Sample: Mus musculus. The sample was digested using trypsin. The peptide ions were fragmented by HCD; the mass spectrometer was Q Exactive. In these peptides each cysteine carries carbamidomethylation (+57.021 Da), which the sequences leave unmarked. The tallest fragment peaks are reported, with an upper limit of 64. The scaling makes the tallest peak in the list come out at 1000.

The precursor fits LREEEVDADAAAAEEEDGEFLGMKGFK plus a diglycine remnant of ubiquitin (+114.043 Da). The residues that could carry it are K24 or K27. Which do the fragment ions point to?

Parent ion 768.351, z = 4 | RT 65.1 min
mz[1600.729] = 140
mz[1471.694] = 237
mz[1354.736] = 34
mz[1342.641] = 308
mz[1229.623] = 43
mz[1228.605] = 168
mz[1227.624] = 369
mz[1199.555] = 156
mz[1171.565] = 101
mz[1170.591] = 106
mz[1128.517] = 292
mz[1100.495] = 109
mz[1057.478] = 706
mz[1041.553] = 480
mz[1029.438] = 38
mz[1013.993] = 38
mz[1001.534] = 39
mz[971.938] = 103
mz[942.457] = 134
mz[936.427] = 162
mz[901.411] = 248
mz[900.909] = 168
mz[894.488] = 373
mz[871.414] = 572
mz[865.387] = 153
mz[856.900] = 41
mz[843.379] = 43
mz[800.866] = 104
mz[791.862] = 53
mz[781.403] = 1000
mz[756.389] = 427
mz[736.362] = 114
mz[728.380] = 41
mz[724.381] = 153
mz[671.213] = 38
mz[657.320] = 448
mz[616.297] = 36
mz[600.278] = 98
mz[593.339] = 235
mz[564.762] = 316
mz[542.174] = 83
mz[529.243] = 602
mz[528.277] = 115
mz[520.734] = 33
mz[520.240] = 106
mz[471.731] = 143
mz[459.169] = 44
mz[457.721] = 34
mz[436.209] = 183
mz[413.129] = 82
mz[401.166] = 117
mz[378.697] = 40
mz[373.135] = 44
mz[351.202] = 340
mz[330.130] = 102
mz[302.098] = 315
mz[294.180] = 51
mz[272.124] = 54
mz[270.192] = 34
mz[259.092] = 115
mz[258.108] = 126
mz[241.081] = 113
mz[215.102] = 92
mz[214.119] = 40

So it is K24: LREEEVDADAAAAEEEDGEFLGMK[GG]GFK. Putting the modification on K24 matches y2+ at 294.180 and y3+ at 351.202; putting it on K27 does not.

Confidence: high, 99%
Peak labels:
214.12 int. AAA
215.10 int. VD
241.08 int. EE-H2O
258.11 int. ADA
259.09 int. EE
270.19 b2+
272.12 int. AAE
294.18 y2+
302.10 int. DAD
330.13 int. AEE
351.20 y3+
373.14 int. DADA
378.70 b6++
401.17 int. VDAD
436.21 b7++
459.17 int. AEEE
471.73 b8++
520.24 b9-H2O++
520.73 b9-NH3++
528.28 b4+
529.24 b9++
564.76 b10++
593.34 y4+
600.28 b11++
657.32 b5+
724.38 y5+
756.39 b6+
781.40 y6+
800.87 y13++
865.39 y14++
871.41 b7+
894.49 y7+
900.91 y15++
901.41 y15++ 13C
936.43 y16++
942.46 b8+
971.94 y17++
1041.55 y8+
1057.48 b9+
1100.50 y20++
1128.52 b10+
1170.59 y9+
1171.57 a11+
1199.56 b11+
1227.62 y10+
1342.64 y11+
1471.69 y12+
1600.73 y13+